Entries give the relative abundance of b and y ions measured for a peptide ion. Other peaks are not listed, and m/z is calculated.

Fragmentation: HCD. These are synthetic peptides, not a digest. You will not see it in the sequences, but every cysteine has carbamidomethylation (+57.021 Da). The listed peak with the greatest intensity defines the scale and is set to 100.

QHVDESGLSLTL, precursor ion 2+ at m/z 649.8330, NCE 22
132.1019	8	y1
233.1496	94	y2
346.2336	10	y3
365.1932	4	b3
433.2657	9	y4
433.7038	6	b8 2+
477.2198	20	b9 2+
533.7618	18	b10 2+
584.2856	100	b11 2+
753.3162	4	b7
866.4003	34	b8
953.4323	32	b9
1066.5164	55	b10
1167.5641	6	b11

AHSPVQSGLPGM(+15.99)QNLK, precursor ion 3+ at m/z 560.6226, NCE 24
147.1128	1	y1
209.1033	1	b2
246.6319	1	b5 2+
260.1969	1	y2
296.1353	1	b3
310.6612	4	b6 2+
354.1772	2	b7 2+
374.2398	1	y3
382.6879	9	b8 2+
402.2076	100	y7 2+
439.2299	7	b9 2+
458.7497	2	y8 2+
487.2604	1	y9 2+
487.7563	1	b10 2+
492.2565	4	b5
502.2984	1	y4
516.2671	1	b11 2+
530.7764	1	y10 2+
589.7848	1	b12 2+
594.8057	1	y11 2+
620.3151	3	b6
649.3338	1	y5
653.8141	1	b13 2+
692.8663	1	y13 2+
706.3552	5	y6
707.3471	2	b7
710.8355	1	b14 2+
736.3823	1	y14 2+
764.3686	42	b8
767.3776	1	b15 2+
803.4080	80	y7
877.4526	26	b9
916.4921	1	y8
973.5135	1	y9
974.5054	1	b10
1060.5455	2	y10

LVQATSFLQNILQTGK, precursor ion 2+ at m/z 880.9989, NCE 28
204.1343	37	y2
213.1598	35	b2
305.1819	64	y3
341.2183	86	b3
412.2554	34	b4
433.2405	54	y4
513.3031	31	b5
546.3246	71	y5
600.3351	15	b6
659.4086	18	y6
747.4036	15	b7
773.4516	44	y7
774.9227	50	y14 2+
824.4568	13	y15 2+
860.4876	17	b8
901.5101	74	y8
988.5462	14	b9
1014.5942	76	y9
1161.6626	68	y10
1215.6732	16	b11
1248.6947	100	y11
1349.7423	90	y12
1420.7794	75	y13
1548.8380	19	y14

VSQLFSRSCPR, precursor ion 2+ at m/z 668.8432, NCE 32
175.1190	66	y1
187.1077	32	b2
272.1717	77	y2
315.1663	100	b3
338.1714	12	y5 2+
428.2504	55	b4
432.2024	36	y3
455.2216	17	y7 2+
511.7636	25	y8 2+
519.2344	87	y4
575.3188	15	b5
575.7929	46	y9 2+
619.3090	77	y10 2+
762.3676	14	y6
818.4519	33	b7
905.4839	14	b8
909.4360	17	y7
1022.5200	10	y8
1065.5146	80	b9
1162.5674	15	b10

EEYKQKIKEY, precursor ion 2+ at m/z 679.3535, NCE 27
259.0925	37	b2
439.2187	52	y3
468.7793	18	y7 2+
524.2953	48	b8 2+
550.3110	69	y8 2+
552.3028	15	y4
588.8166	100	b9 2+
678.3093	22	b5
680.3978	20	y5
806.4043	20	b6
808.4564	39	y6
919.4883	53	b7
936.5513	20	y7
1047.5834	38	b8
1099.6146	30	y8

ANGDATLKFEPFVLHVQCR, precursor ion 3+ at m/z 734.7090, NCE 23
175.1190	5	y1
186.0873	22	b2
350.1714	56	y5 2+
358.1357	9	b4
406.7134	20	y6 2+
429.1729	6	b5
456.2476	18	y7 2+
463.2082	38	y3
562.2766	52	y4
578.3082	81	y9 2+
642.8295	5	y10 2+
643.3046	22	b7
646.3195	23	b12 2+
695.8537	39	b13 2+
699.3355	100	y5
716.3637	50	y11 2+
752.3958	18	b14 2+
780.4112	45	y12 2+
812.4196	54	y6
820.9252	42	b15 2+
836.9532	35	y13 2+
870.4594	39	b16 2+
887.4771	33	y14 2+
911.4880	9	y7
922.9956	17	y15 2+
1009.0198	27	y17 2+
1047.5105	36	b10
1155.6091	9	y9
1291.6317	6	b12

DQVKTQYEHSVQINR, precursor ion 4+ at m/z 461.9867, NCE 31
175.1190	31	y1
201.6266	4	y3 2+
244.0928	63	b2
265.6559	3	y4 2+
289.1619	60	y2
343.1612	7	b3
358.7061	1	y6 2+
377.1806	16	b9 3+
402.2459	84	y3
406.1913	2	b10 3+
425.2143	4	y10 3+
427.2356	39	y7 2+
432.2165	2	b7 2+
439.2141	1	b11 3+
471.2562	1	b4
491.7569	11	y8 2+
501.5952	49	y12 3+
530.3045	97	y4
534.6180	31	y13 3+
565.2673	16	b9 2+
572.3038	24	b5
573.2885	43	y9 2+
577.3042	2	y14 3+
608.7833	7	b10 2+
637.3178	11	y10 2+
658.3175	3	b11 2+
687.8417	100	y11 2+
700.3624	4	b6
716.4050	60	y6
722.3468	1	b12 2+
751.8892	16	y12 2+
853.4639	16	y7
982.5065	7	y8
992.4683	2	b8
1145.5698	8	y9